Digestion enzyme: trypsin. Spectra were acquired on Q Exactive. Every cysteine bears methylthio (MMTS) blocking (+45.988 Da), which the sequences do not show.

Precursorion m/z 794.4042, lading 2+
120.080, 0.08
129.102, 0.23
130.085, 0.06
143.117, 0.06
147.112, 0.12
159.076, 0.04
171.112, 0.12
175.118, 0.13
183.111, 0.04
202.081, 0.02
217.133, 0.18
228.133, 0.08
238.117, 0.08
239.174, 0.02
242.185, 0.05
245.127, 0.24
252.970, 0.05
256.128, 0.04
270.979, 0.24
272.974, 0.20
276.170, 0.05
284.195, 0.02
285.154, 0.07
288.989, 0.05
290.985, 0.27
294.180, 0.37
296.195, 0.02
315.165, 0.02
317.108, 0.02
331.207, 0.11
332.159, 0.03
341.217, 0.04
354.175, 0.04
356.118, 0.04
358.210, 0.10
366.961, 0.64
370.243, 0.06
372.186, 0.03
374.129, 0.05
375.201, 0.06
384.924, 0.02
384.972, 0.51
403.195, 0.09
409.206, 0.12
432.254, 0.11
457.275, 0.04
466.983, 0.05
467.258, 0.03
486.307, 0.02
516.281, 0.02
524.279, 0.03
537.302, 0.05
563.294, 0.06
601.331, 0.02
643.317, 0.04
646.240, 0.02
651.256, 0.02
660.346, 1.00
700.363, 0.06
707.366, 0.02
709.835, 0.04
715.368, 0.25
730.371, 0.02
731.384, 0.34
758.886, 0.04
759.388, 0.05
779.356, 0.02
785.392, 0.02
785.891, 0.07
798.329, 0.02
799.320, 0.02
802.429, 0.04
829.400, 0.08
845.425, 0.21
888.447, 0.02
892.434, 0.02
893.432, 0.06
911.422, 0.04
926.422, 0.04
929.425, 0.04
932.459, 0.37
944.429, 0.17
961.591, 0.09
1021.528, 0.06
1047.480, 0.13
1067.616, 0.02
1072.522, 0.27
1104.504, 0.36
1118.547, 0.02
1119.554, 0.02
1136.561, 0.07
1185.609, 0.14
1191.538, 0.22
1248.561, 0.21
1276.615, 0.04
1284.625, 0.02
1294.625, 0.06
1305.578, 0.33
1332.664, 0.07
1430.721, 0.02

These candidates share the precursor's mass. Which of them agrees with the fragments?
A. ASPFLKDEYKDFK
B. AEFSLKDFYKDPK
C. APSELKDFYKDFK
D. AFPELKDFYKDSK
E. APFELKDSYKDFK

A, i.e. ASPFLKDEYKDFK.

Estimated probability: 99%
Ions assigned:
- y1, 147.11
- y2, 294.18
- y3, 409.21
- y4, 537.30
- y5, 700.36
- y6, 829.40
- y7, 944.43
- y8, 1072.52
- y9, 1185.61
- y11^2+, 715.37
- y12^2+, 758.89
- b2, 159.08
- b3, 256.13
- b4, 403.20
- b5, 516.28
- b8, 888.45
- b11, 1294.63
- y1-H2O, 129.10
- y1-NH3, 130.09
- y2-H2O, 276.17
- y7-H2O, 926.42
- b3-H2O, 238.12
- b11-H2O, 1276.62
- a3, 228.13
- a4, 375.20
- precursor-H2O^2+, 785.39
- precursor-NH3^2+, 785.89
- int. SPF, 332.16
- int. PFL, 358.21
- int. PFLK, 486.31
- int. PFLKD, 601.33
- int. PFLKDE, 730.37
- imm. F, 120.08
- y12^2+ isotope, 759.39